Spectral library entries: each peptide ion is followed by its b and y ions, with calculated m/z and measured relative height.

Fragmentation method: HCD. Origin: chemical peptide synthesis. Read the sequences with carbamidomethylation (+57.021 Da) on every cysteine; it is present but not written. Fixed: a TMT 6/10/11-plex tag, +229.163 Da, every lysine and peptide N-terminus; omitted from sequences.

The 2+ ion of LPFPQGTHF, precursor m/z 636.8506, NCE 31
303.145	76	y2
343.254	85	b1
404.193	8	y3
440.307	9	b2
461.214	20	y4
554.311	30	b8(2+)
587.375	97	b3
686.326	48	y6
812.487	30	b5
833.394	3	y7
869.508	41	b6
930.447	57	y8
970.556	100	b7

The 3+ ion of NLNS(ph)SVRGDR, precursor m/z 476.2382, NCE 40
175.119	100	y1
252.138	3	y4(2+)
290.146	3	y2
301.672	4	y5(2+)
344.213	48	b1
345.188	14	y6(2+)
347.167	31	y3
457.297	31	b2
571.340	23	b3

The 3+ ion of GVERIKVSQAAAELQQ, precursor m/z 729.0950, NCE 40
147.076	38	y1
275.135	6	y2
287.192	3	b1
336.206	2	b4(2+)
386.260	8	b2
515.303	6	b3
571.377	10	b6(2+)
620.911	5	b7(2+)
664.427	12	b8(2+)
671.404	6	b4
728.456	52	b9(2+)
763.975	75	b10(2+)
784.488	3	b5
799.493	100	b11(2+)
835.012	59	b12(2+)
899.533	60	b13(2+)
956.075	4	b14(2+)
1044.532	2	y10
1526.942	1	b10

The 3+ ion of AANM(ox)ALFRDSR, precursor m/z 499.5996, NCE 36
175.119	8	y1
262.151	100	y2
301.207	4	b1
340.677	2	y5(2+)
372.244	7	b2
377.178	5	y3
397.219	2	y6(2+)
432.738	5	y7(2+)
486.287	21	b3
618.324	13	b9(2+)
633.323	3	b4
680.347	1	y5
704.360	4	b5
817.444	1	b6

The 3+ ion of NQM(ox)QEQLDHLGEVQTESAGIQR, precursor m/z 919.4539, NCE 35
175.119	16	y1
303.178	5	y2
344.213	12	b1
416.262	2	y3
472.272	19	b2
473.283	8	y4
544.320	7	y5
619.307	11	b3
631.352	24	y6
685.322	13	b9(2+)
741.864	3	b10(2+)
747.366	9	b4
760.395	12	y7
762.892	5	y14(2+)
770.375	5	b11(2+)
820.405	2	y15(2+)
834.896	7	b12(2+)
861.442	22	y8
876.408	12	b5
876.947	1	y16(2+)
884.430	2	b13(2+)
948.460	2	b14(2+)
989.501	29	y9
1004.467	13	b6
1005.498	4	y18(2+)
1088.569	32	y10
1117.551	7	b7
1217.612	15	y11
1232.578	29	b8
1274.634	100	y12
1387.718	35	y13
1524.776	10	y14
1639.803	5	y15
1752.887	2	y16

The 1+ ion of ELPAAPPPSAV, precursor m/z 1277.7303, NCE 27
359.213	3	b1
373.208	3	y4
470.261	10	y5
472.297	15	b2
567.314	100	y6
569.350	1	b3
638.351	4	y7
640.387	13	b4
711.424	93	b5
806.441	8	y9
808.477	11	b6
919.525	2	y10
1089.614	1	b9
1160.651	2	b10

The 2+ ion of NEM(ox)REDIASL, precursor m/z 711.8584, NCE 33
132.102	9	y1
219.134	38	y2
290.171	6	y3
344.213	15	b1
403.255	1	y4
453.221	6	b5(2+)
473.256	36	b2
510.735	100	b6(2+)
567.277	21	b7(2+)
602.795	35	b8(2+)
620.291	5	b3
646.311	29	b9(2+)
803.426	5	y7
950.461	5	y8
1020.462	2	b6
1204.583	14	b8

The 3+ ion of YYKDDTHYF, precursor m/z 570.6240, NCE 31
166.086	2	y1
329.150	12	y2
393.234	2	b1
457.281	3	b3(2+)
466.208	2	y3
514.794	13	b4(2+)
567.256	3	y4
572.308	83	b5(2+)
622.832	100	b6(2+)
691.361	50	b7(2+)
1244.656	1	b6

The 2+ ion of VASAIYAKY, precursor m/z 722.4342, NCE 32
182.081	27	y1
329.239	71	b1
400.276	34	b2
487.308	31	b3
539.339	38	y2
558.345	59	b4
610.376	40	y3
631.897	81	b8(2+)
671.429	73	b5
773.440	70	y4
834.492	40	b6
886.524	33	y5
905.529	36	b7
957.561	32	y6
1044.593	54	y7
1115.630	100	y8

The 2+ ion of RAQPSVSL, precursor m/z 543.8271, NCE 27
132.102	9	y1
219.134	63	y2
318.202	4	y3
341.714	5	b4(2+)
385.230	36	b5(2+)
386.271	7	b1
434.764	82	b6(2+)
457.308	8	b2
478.280	100	b7(2+)
502.287	20	y5
585.367	25	b3
769.452	11	b5
868.520	23	b6
955.552	5	b7

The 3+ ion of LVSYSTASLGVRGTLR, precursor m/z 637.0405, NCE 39
175.119	100	y1
288.203	8	y2
301.690	3	y5(2+)
343.254	58	b1
379.735	5	y7(2+)
389.251	2	y3
436.277	6	y8(2+)
442.323	35	b2
446.272	24	y4
479.793	7	y9(2+)
515.312	8	y10(2+)
529.355	46	b3
565.836	4	y11(2+)
602.373	5	y5
609.352	9	y12(2+)
690.883	10	y13(2+)
692.418	23	b4
732.425	8	b12(2+)
734.399	40	y14(2+)
758.463	4	y7
779.450	24	b5
783.934	47	y15(2+)
811.459	14	b14(2+)
868.001	20	b15(2+)
880.498	13	b6
951.535	8	b7
958.579	4	y9
1038.567	9	b8
1208.672	2	b10

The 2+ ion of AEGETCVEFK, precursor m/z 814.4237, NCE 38
301.207	64	b1
376.276	89	y1
430.250	75	b2
487.271	25	b3
523.344	100	y2
616.314	69	b4
652.387	65	y3
717.362	38	b5
751.455	31	y4
877.392	69	b6
911.486	29	y5
976.461	46	b7
1012.534	40	y6
1105.503	70	b8
1141.576	5	y7
1198.598	32	y8
1252.572	20	b9
1327.640	19	y9

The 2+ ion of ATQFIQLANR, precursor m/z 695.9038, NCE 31
175.119	81	y1
289.162	11	y2
301.207	100	b1
360.199	21	y3
402.255	46	b2
473.283	19	y4
530.314	52	b3
601.342	27	y5
677.382	92	b4
714.426	32	y6
790.466	62	b5
861.494	30	y7
918.525	73	b6
989.553	23	y8
1031.609	30	b7
1090.600	51	y9
1102.646	21	b8
1216.689	16	b9